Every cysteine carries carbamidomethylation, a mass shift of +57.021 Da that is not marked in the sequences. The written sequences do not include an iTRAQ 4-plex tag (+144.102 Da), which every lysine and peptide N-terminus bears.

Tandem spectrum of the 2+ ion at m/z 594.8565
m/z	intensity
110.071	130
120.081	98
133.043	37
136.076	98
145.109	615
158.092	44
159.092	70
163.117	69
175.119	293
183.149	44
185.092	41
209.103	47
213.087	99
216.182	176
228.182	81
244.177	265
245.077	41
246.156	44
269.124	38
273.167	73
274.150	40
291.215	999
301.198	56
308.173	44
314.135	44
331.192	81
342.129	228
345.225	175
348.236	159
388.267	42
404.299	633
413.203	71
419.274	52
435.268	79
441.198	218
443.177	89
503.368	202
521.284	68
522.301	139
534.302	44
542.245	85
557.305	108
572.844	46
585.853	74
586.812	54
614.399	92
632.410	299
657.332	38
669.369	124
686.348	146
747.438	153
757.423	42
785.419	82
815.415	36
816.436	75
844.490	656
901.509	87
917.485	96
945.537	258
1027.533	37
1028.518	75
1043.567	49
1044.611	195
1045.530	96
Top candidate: VTPDEVIK
Estimated probability: 0.99
Mods: only the fixed ones
Monoisotopic mass: 1187.7005 Da
Mass error: -1.7 ppm
Share of listed intensity explained: 65%
Bonds covered: 7 of 7
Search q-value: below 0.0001
Protein match: EF-hand calcium-binding domain-containing protein 6 (Efcab6, Q6P1E8)
Residues the ladder does not order: none
Fragment assignments:
y1	291.215
y6	844.490
y2	404.299
cleaved tag	145.109
y4	632.410
b1	244.177
y7	945.537
internal-PDE	342.129
internal-PDEV	441.198
y3	503.368
a1	216.182
b2	345.225
y5	747.438
b5	686.348
b4	557.305
internal-PD	213.087
y4-H2O	614.399
internal-TPDE	443.177
b6	785.419
prec-H2O++	585.853
internal-TPD	314.135
a6	757.423
internal-PD-CO	185.092
internal-DE	245.077

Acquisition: Organism of origin: Mus musculus. Recorded for this sample: material: sperm; itraq mix: Cmtm4 knockout and wild type. Proteins were cut into peptides with trypsin. Recorded on Q Exactive.